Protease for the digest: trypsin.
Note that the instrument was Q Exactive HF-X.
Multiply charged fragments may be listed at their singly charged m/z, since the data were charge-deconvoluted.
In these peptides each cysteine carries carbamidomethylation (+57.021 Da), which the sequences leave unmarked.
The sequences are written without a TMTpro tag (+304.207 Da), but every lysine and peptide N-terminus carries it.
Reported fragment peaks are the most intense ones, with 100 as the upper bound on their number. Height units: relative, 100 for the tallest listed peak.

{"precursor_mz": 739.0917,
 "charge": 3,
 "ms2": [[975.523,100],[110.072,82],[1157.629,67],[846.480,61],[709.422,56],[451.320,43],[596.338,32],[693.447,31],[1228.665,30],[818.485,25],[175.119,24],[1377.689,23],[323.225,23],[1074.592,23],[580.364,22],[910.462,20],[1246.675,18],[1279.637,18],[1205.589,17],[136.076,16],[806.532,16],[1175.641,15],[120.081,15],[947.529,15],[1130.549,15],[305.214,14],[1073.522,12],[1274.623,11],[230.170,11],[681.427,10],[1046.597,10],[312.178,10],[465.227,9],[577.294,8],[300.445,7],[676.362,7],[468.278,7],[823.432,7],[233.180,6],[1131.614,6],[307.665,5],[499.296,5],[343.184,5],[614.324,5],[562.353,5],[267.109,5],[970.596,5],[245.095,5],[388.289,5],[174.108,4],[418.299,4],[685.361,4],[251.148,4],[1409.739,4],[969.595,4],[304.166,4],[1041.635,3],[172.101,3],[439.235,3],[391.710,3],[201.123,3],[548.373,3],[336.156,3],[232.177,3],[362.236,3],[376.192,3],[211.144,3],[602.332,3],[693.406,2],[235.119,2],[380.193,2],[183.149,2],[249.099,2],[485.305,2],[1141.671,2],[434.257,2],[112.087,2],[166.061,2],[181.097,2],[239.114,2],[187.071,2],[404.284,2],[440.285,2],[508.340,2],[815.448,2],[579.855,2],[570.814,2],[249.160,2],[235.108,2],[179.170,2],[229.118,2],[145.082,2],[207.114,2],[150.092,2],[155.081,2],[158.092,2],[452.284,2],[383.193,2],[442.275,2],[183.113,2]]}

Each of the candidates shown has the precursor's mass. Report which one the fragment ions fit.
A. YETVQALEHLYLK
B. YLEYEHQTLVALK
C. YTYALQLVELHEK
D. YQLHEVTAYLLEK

The answer is YQLHEVTAYLLEK, option D.

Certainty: 99%
Marked peaks: b5 (975.52), imm. H (110.07), b7-H2O (1157.63), b4 (846.48), b3 (709.42), y1 (451.32), b2 (596.34), y3 (693.45), b8-H2O (1228.67), a4 (818.49), b6 (1074.59), y2 (580.36), b8 (1246.68), imm. Y (136.08), y4 (806.53), b7 (1175.64), a5 (947.53), tag ion (305.21), a3 (681.43), a6 (1046.60), b1 (468.28), y2-H2O (562.35), int(HE) (267.11), b9 (1409.74), y5 (969.60), int(VT) (201.12), int(TAY) (336.16), int(LHE) (380.19), int(HE-H2O) (249.10), y5²⁺ (485.31), y7 (1141.67), int(HE-CO) (239.11), a1 (440.29), int(AY) (235.11), int(EV) (229.12), int(AY-CO) (207.11), int(VT-H2O) (183.11)